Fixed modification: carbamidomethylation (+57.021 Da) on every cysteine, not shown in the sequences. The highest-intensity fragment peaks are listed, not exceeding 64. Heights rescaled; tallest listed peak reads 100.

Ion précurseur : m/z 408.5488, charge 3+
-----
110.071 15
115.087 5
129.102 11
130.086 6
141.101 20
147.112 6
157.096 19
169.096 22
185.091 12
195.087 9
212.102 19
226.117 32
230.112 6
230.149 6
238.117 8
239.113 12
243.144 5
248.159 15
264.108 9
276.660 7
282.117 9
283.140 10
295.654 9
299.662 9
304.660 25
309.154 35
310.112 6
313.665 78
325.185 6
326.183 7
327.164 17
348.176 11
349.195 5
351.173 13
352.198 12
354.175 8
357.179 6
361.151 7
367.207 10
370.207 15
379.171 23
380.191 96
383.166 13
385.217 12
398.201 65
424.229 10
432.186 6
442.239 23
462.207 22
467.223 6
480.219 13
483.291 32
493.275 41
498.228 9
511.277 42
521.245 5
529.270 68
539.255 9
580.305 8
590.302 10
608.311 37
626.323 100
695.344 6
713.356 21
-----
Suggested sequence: PAGTALSPSGHTK
How sure: confident, 99%
Mods: none; From protein: Pyrroline-5-carboxylate reductase 1, mitochondrial (PYCR1, P32322); Species: Homo sapiens; Observed mass: 1222.625 Da
Fragment annotation: 626.32 = y6, 380.19 = b5-H2O, 313.67 = y6++, 529.27 = y5, 398.20 = b5, 493.28 = b6-H2O, 608.31 = y6-H2O, 309.15 = b4-H2O, 226.12 = b3, 304.66 = y6-H2O++, 442.24 = y4, 379.17 = int(PSGH), 169.10 = b2, 713.36 = y7, 141.10 = a2, 212.10 = int(AGT-H2O), 157.10 = int(SP-CO), 327.16 = b4, 248.16 = y2, 370.21 = a5, 110.07 = imm. H, 480.22 = int(PSGHT), 383.17 = int(SGHT), 185.09 = int(SP), 239.11 = int(HT), 385.22 = y3, 348.18 = y7-H2O++, 129.10 = y1-H2O, 367.21 = y3-H2O, 424.23 = y4-H2O, 282.12 = int(SGH), 195.09 = int(GH), 264.11 = int(SGH-H2O), 580.31 = b7-H2O, 695.34 = y7-H2O, 147.11 = y1, 230.11 = int(AGT), 357.18 = y7++, 230.15 = y2-H2O, 130.09 = y1-NH3

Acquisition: The sample analysed here came from Homo sapiens. Peptides were fragmented with HCD.